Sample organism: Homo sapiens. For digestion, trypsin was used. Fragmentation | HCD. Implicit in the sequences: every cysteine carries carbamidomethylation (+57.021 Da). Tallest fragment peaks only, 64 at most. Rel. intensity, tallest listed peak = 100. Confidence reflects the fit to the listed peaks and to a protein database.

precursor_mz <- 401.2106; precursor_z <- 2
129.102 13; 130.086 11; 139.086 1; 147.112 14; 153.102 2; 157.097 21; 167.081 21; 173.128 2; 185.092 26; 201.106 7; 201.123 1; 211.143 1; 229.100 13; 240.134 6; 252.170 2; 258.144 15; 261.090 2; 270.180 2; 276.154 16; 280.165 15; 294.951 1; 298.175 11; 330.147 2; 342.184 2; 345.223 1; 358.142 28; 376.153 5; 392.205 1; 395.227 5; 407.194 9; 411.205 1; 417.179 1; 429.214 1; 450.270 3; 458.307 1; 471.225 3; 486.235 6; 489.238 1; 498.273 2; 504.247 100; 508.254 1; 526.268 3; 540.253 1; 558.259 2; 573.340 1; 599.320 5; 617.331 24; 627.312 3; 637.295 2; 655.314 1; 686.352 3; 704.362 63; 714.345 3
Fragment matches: [(147.112, "y(1)"), (276.154, "y(2)"), (407.194, "y(3)"), (504.247, "y(4)"), (617.331, "y(5)"), (704.362, "y(6)"), (185.092, "b(2)"), (298.175, "b(3)"), (395.227, "b(4)"), (526.268, "b(5)"), (655.314, "b(6)"), (129.102, "y(1)-H2O"), (130.086, "y(1)-NH3"), (258.144, "y(2)-H2O"), (486.235, "y(4)-H2O"), (599.320, "y(5)-H2O"), (686.352, "y(6)-H2O"), (167.081, "b(2)-H2O"), (280.165, "b(3)-H2O"), (508.254, "b(5)-H2O"), (637.295, "b(6)-H2O"), (157.097, "a(2)"), (270.180, "a(3)"), (498.273, "a(5)"), (627.312, "a(6)"), (392.205, "prec-H2O^2"), (173.128, "internal SL-CO"), (201.106, "internal PM-CO"), (201.123, "internal SL"), (211.143, "internal LP"), (229.100, "internal PM"), (261.090, "internal ME"), (342.184, "internal LPM"), (358.142, "internal PME"), (429.214, "internal SLPM"), (471.225, "internal LPME")]
Plausible peptides:
1) PSLPMEK: 0.95
PTMs: none | Formula: C35H60N8O11S | Calculated mass: 800.4102 Da | Precursor error: -4.5 ppm | Intensity explained: 93% | Bonds covered: 6 of 6